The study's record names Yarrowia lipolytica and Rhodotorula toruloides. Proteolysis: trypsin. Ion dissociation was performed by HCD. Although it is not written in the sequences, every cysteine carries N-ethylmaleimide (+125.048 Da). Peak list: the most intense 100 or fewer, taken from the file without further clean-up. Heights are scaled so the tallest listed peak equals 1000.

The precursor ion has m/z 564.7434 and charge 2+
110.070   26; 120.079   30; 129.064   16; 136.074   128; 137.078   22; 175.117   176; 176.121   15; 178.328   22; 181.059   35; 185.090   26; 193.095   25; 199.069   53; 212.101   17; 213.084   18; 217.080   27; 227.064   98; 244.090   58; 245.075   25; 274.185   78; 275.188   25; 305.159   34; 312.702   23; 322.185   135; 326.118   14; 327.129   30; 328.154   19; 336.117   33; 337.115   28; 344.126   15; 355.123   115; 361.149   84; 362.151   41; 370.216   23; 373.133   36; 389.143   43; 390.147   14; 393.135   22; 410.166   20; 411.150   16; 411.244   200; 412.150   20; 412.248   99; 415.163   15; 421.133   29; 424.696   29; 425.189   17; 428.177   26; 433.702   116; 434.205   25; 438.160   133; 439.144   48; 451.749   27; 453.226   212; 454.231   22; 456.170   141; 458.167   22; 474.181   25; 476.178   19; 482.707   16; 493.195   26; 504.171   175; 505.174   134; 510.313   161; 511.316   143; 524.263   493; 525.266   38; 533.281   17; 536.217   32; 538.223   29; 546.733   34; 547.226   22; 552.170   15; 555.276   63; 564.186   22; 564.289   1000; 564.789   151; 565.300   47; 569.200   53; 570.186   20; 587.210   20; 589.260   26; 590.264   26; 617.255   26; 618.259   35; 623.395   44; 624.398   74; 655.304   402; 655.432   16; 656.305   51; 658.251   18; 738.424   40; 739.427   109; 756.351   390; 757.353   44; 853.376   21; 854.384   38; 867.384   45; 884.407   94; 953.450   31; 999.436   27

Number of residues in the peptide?
Residue count: 9.

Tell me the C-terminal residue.
The residue is arginine (R).

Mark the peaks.
120.079 → F immonium
175.117 → y1
176.121 → y1 iso1
217.080 → a2
227.064 → b2-H2O
244.090 → int(DQ)
245.075 → b2
305.159 → y2-NH3
322.185 → y2
328.154 → y5++
355.123 → b3-H2O
373.133 → b3
433.702 → y7-H2O++
434.205 → y7-H2O++ iso1
453.226 → y3
454.231 → y3 iso1
456.170 → b4-H2O
474.181 → b4
476.178 → int(DQTM)
524.263 → y4
525.266 → y4 iso1
587.210 → b5-H2O
655.304 → y5
656.305 → y5 iso1
658.251 → b6-H2O
756.351 → y6
757.353 → y6 iso1
867.384 → y7-NH3
884.407 → y7
999.436 → y8

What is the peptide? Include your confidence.
EDQTMAMFR
ID confidence: secure
Other possibilities: none

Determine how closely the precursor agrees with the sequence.
The calculated m/z is 564.7443, so the error is -1.5 ppm.

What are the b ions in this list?
b2, b3 and b4.

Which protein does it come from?
Uncharacterized protein (FGENESH: predicted gene_13.198, A0A0K3CP80, Rhodotorula toruloides), residues 324 to 332; number of other genes with the same peptide: 1.

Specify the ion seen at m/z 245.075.
mz=245.075; ion=b2; description=the first 2 residues (ED), charge 1+